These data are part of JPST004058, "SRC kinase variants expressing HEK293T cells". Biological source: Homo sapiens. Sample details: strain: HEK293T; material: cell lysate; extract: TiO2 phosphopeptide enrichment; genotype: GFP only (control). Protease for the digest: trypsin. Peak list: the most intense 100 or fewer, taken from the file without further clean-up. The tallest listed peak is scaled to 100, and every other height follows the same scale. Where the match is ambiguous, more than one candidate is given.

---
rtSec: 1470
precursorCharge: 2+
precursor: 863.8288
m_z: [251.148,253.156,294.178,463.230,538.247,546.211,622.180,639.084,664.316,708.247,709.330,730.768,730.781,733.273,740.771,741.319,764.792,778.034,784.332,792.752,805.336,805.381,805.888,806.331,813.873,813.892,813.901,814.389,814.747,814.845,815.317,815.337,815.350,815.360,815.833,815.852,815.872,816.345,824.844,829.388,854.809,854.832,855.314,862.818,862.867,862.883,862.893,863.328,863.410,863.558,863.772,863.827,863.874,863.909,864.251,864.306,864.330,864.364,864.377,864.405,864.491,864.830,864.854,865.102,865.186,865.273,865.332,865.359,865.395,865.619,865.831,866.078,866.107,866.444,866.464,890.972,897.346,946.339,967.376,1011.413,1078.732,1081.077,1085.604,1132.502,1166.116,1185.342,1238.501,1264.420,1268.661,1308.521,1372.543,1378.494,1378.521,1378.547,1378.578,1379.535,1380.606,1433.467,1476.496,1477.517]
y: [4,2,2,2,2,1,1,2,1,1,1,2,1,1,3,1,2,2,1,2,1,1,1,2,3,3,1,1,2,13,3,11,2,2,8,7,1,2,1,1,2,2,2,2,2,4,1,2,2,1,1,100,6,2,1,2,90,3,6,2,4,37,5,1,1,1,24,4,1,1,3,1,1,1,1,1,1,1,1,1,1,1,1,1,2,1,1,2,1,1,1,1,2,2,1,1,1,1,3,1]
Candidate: HLPDAES[+79.9663]DEDEDFK (99%)
Modified residues: phosphorylation on S7; Bond coverage: 5 of 13; Observed mass: 1725.643 Da; Termini: one end was not made by the enzyme
Peaks accounted for:
- 294.178: y2+ +FK
- 538.247: y4+ +ED
- 897.346: y7+ +DED
- 1264.420: y10+ +AES[+79.9663]
- 1476.496: y12+ +PD
- 251.148: b2+ +HL
- 463.230: b4+ +PD
- 1433.467: b12+
- 1378.521: y12-H3PO4+
- 546.211: b10-H3PO4++
- 814.845: prec-H3PO4++
- 854.832: prec-H2O++
- 863.827: prec++
- 815.350: prec-H3PO4++ 13C
- 1379.535: y12-H3PO4+ 13C